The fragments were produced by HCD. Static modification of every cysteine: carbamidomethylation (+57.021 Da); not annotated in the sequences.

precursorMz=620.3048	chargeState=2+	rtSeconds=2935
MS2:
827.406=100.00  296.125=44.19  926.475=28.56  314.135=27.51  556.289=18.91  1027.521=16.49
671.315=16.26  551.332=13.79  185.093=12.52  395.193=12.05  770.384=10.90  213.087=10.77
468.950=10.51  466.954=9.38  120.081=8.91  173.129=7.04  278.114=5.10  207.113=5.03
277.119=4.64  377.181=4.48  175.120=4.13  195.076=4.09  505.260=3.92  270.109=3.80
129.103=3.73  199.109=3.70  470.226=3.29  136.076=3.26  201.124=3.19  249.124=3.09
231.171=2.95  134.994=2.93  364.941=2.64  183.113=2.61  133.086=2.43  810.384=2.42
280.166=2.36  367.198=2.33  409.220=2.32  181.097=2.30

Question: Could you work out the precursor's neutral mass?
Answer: That works out to 1238.595 Da: (m/z − 1.00728) × 2.

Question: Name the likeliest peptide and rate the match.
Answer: {"DPTVGVDFFSR": "firm"}

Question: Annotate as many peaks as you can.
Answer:
y1: 175.120
y3: 409.220
y4: 556.289
y5: 671.315
y6: 770.384
y7: 827.406
y8: 926.475
y9: 1027.521
b2: 213.087
b3: 314.135
b5: 470.226
y6-NH3^2: 377.181
y7-NH3: 810.384
y9-H2O^2: 505.260
b2-H2O: 195.076
b3-H2O: 296.125
b4-H2O: 395.193
a2: 185.093
internal-TV-CO: 173.129
internal-PT-H2O: 181.097
internal-TV-H2O: 183.113
internal-PT: 199.109
internal-TV: 201.124
immonium F: 120.081

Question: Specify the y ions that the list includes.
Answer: y1, y3, y4, y5, y6, y7, y8 and y9.

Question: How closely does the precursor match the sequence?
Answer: Compared with the calculated m/z (620.3039), the error amounts to +1.5 ppm.